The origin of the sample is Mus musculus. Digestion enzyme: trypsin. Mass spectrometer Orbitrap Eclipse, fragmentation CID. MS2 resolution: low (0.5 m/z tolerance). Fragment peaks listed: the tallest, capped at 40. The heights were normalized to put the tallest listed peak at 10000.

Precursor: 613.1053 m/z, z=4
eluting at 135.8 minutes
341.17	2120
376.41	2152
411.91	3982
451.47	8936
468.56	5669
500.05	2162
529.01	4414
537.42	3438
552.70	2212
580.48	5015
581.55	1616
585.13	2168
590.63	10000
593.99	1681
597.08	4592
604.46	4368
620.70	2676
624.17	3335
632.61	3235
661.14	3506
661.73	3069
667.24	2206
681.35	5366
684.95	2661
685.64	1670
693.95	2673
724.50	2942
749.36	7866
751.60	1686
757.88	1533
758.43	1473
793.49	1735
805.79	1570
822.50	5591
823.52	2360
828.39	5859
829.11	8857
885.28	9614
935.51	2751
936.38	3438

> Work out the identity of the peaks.
y1 +K(tmtpro): 451.47
y2 +E: 580.48
y3 +T: 681.35
y8++: 593.99
y10++ +EA: 693.95
y11++ +Q: 757.88
b4: 751.60
b5 +A: 822.50
b8++ +LQE: 597.08
b9++ +A: 632.61
b11++ +LA: 724.50
b13++ +HA: 828.39
b14++ +L: 885.28
y10-H2O++: 684.95
y3++ or b3++: 341.17
a1 or b4++: 376.41
b6 or b15++: 935.51
y2 13C: 581.55
b5 13C: 823.52

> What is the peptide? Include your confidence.
(tmtpro)-VEFAALQEALAHALTEK(tmtpro)
Match probability: 99%
Competing matches: n/a